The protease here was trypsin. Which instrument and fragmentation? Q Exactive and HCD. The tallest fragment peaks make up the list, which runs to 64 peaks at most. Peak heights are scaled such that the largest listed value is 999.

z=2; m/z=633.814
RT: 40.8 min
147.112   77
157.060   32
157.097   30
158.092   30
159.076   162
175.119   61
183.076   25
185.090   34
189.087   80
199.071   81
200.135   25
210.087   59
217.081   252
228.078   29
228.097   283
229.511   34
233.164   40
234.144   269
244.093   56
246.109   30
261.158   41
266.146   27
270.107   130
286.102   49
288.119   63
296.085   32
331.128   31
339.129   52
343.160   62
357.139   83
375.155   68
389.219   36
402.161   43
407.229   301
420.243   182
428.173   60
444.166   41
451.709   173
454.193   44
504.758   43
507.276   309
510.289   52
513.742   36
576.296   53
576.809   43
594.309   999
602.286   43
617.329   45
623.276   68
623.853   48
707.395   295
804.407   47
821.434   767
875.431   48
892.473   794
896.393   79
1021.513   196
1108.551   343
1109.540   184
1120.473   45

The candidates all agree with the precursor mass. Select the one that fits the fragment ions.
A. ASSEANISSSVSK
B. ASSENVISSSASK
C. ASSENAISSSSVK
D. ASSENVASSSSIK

The answer is A.

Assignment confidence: very strong, 99%
Annotation:
y1 147.112
y2 234.144
y4 420.243
y5 507.276
y6 594.309
y7 707.395
y8 821.434
y9 892.473
y10 1021.513
y11 1108.551
b2 159.076
b3 246.109
b4 375.155
y6-H2O 576.296
y8-NH3 804.407
b3-H2O 228.097
b4-H2O 357.139
b5-H2O 428.173
int SE-CO 189.087
int SE-H2O 199.071
int SE 217.081
int SEA-H2O 270.107
int SEA 288.119
int SEAN 402.161